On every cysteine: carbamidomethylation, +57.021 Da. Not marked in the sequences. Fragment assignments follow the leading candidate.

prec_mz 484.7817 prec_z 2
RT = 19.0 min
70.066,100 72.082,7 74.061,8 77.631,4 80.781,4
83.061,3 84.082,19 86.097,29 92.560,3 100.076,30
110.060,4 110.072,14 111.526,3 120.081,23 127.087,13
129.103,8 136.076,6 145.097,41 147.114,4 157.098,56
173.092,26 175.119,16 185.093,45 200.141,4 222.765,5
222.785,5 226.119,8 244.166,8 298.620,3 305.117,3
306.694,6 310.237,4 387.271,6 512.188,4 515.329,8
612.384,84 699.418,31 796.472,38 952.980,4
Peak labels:
70.066,P immonium
72.082,V immonium
74.061,T immonium
86.097,L/I immonium
145.097,a2
157.098,PS-CO internal
173.092,b2
175.119,y1
185.093,PS internal
226.119,PQ internal
306.694,y5++
387.271,y3
515.329,y4
612.384,y5
699.418,y6
796.472,y7
Peptide call: ATPSPQLVR
Confidence: 99%
Modified residues: none
Mass error: +3.9 ppm
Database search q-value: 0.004
Measured neutral mass: 967.549 Da
Peptide ends: one end was not made by the enzyme

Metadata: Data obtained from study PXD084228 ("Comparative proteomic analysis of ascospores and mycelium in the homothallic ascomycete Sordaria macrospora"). Origin (species): Sordaria macrospora. The study compares the proteomes of wild-type Sordaria macrospora sexual spores (ascospores) and vegetative mycelium to understand spore stress resistance. Three biological replicates per stage were analysed by label-free quantitative LC-MS after gel fractionation of each sample. Proteins were cut into peptides with trypsin. Mass spectrometer: Q Exactive HF. Fragmentation method: HCD.